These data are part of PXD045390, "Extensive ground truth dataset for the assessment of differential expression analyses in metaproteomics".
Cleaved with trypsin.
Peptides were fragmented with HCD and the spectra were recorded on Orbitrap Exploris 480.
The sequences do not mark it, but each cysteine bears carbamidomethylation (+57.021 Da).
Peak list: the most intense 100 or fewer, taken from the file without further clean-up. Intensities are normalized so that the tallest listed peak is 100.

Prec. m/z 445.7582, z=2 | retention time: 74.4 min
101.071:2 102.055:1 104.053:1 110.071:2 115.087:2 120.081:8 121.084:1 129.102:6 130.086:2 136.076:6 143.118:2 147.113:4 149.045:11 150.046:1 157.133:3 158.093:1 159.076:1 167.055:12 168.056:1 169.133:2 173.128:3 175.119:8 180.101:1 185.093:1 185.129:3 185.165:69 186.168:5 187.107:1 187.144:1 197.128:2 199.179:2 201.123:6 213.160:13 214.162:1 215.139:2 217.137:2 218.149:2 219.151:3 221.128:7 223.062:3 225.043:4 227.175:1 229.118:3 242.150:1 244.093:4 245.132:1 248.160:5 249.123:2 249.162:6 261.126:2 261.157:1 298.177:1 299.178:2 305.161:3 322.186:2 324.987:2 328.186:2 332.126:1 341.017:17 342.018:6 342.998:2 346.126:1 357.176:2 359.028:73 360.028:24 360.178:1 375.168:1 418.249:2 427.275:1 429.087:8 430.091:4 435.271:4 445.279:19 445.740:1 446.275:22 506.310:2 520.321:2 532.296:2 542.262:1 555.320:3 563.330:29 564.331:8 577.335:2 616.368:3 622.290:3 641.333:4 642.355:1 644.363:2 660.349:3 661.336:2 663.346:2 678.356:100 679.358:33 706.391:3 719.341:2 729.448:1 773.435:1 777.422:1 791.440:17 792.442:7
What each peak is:
mz,ion
120.081,imm F
121.084,imm F isotope
157.133,int. AL-CO
158.093,y1-NH3
175.119,y1
185.129,int. AL
185.165,a2
186.168,a2 isotope
201.123,int. ID-CO
213.160,b2
214.162,b2 isotope
229.118,int. ID
242.150,int. GAL
244.093,int. DGA
305.161,y2-NH3
322.186,y2
328.186,b3
357.176,int. IDGA
435.271,y3
506.310,y4
563.330,y5
564.331,y5 isotope
660.349,y6-H2O
661.336,y6-NH3
678.356,y6
679.358,y6 isotope
773.435,y7-H2O
791.440,y7
792.442,y7 isotope
Hits:
1) VIDGALFR - confident, 99%
Formula: C41H67N11O11
Error: -0.3 ppm
Matched intensity: 51%
Bonds covered: 7 of 7
Neutral mass: 889.502 Da
Residues the ladder does not order: none